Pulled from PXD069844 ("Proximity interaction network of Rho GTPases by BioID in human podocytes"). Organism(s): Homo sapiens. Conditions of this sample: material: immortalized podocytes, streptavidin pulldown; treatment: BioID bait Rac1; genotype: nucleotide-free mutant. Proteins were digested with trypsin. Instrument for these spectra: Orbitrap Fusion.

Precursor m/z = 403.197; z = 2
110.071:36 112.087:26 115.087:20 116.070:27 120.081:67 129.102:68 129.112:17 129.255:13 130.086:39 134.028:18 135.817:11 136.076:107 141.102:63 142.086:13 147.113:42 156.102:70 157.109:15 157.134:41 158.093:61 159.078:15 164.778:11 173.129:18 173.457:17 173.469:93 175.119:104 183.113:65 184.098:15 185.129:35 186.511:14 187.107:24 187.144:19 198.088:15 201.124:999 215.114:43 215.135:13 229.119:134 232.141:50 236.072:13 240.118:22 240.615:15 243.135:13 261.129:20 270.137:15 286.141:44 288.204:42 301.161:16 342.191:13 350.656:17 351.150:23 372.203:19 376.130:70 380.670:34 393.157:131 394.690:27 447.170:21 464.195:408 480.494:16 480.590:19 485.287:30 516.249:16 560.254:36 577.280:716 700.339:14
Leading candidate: DILAC[+58.0055]GR (prob. 0.98)
Modifications: carboxymethylation on C5
Chemical formula: C32H56N10O12S
Theoretical neutral mass: 804.3800 Da
Intensity explained: 69%
Cleavages seen: 5 of 6
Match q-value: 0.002
Source protein: Tight junction protein 2 (TJP2, Q9UDY2)
Position in protein: 597-603
Organism: Homo sapiens
Order not shown by the fragments: D1-I2
Fragment annotation:
a2 201.124
y5 577.280
y4 464.195
b2 229.119
y3 393.157
y1 175.119
y3-NH3 376.130
y1-NH3 158.093
y2 232.141
y2-NH3 215.114
internal LA-CO 157.134
y5-NH3 560.254
internal LA 185.129
precursor-NH3^2+ 394.690
imm. R-NH3 112.087
y4-NH3 447.170
y1-H2O 157.109